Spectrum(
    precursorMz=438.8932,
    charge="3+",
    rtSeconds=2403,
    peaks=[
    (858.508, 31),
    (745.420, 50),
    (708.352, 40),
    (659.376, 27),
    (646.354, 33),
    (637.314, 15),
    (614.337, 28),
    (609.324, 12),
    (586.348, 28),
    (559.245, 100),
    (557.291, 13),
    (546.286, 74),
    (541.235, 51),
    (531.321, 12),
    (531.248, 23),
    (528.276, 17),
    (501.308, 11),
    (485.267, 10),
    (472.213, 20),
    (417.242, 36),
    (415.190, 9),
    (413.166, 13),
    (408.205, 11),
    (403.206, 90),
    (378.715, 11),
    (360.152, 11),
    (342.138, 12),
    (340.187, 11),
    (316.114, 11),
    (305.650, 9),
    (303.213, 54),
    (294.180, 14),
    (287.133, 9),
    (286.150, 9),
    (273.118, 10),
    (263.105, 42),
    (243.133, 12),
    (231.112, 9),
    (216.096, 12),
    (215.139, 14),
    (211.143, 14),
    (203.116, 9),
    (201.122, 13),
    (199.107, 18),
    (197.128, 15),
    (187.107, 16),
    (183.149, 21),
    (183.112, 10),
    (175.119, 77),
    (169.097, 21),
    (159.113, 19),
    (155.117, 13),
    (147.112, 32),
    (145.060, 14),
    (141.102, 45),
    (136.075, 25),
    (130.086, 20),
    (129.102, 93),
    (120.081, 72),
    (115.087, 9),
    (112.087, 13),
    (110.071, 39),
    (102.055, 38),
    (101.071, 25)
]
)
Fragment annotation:
m/z 175.119: y1
m/z 417.242: y3
m/z 546.286: y4
m/z 659.376: y5
m/z 378.715: y6++
m/z 286.150: b2
m/z 415.190: b3
m/z 472.213: b4
m/z 559.245: b5
m/z 287.133: y2-NH3
m/z 528.276: y4-H2O
m/z 541.235: b5-H2O
m/z 531.248: a5
m/z 316.114: EEG internal
m/z 340.187: PLE internal
m/z 102.055: E immonium
m/z 112.087: R-NH3 immonium
Best candidate: REEGSPLELER
Assignment confidence: 99%
Mods: none | Molecular formula: C54H91N17O21 | Calculated monoisotopic mass: 1313.6575 Da | Mass error: +0.2 ppm | Intensity explained: 32% | Bond coverage: 8 of 10 | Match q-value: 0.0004 | Source protein: Amino acid transporter heavy chain SLC3A2 (SLC3A2, P08195) | Location: 603-613 | Taxon: Homo sapiens

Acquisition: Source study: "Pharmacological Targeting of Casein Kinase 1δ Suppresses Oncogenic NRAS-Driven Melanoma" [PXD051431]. Taxonomy: Homo sapiens. Conditions of this sample: material: cells; treatment: bait: FLAG-S-USP46; extract: tandem affinity purification (anti-FLAG then S-protein). Digestion was done with trypsin. Peptides were fragmented with HCD and the spectra were recorded on Q Exactive.